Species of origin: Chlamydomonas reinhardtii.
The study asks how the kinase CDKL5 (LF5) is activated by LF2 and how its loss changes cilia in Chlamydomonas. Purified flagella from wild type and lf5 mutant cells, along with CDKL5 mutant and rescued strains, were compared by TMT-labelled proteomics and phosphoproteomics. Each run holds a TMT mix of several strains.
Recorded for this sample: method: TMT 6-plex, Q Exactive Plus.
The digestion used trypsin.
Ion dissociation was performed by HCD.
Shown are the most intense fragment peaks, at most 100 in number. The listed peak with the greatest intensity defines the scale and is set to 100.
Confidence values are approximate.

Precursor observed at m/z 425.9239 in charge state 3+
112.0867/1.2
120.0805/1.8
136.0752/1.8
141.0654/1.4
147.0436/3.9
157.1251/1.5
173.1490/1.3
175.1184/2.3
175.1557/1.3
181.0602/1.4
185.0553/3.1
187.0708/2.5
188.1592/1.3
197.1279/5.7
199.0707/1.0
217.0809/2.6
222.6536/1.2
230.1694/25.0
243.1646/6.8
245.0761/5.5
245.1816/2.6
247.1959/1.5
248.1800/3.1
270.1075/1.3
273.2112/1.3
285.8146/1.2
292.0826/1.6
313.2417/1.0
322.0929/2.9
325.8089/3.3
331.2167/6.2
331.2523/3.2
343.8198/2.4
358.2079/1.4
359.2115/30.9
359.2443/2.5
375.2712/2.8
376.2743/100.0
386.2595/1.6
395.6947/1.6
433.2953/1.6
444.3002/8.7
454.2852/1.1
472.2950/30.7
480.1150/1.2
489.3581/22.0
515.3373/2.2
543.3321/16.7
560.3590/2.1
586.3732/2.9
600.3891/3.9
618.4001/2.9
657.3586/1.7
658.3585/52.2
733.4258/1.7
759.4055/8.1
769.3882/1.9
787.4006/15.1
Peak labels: y1 376.2743, y2 489.3581, y2^2+ 245.1816, y3 618.4001, y4 733.4258, b1 359.2115, b2 472.2950, b3 543.3321, b4 658.3585, b5 787.4006, y1-NH3 359.2443, y3-H2O 600.3891, y4-H2O^2+ 358.2079, b2-H2O 454.2852, b5-H2O 769.3882, a1 331.2167, a2 444.3002, a3 515.3373, a5 759.4055, int(AD) 187.0708, int(DE-CO) 217.0809, int(DE) 245.0761, tag ion 230.1694
Plausible peptides: {"[TMT6plex]-EIADEIK[TMT6plex]": "firm, 98%"}
PTMs: a TMT 6/10/11-plex tag on the N-terminus and a TMT 6/10/11-plex tag on K7
Formula: C51[13C]8H100N10[15N]2O18
Calculated mass: 1274.7488 Da
Mass error: +0.9 ppm
Bond coverage: 6 of 6
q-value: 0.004
Protein: Inner arm dynein light chain (TCTEX2B, Q6IET4)
Position in protein: 50-56
Organism: Chlamydomonas reinhardtii
Neutral mass: 1274.750 Da
Order not shown by the fragments: none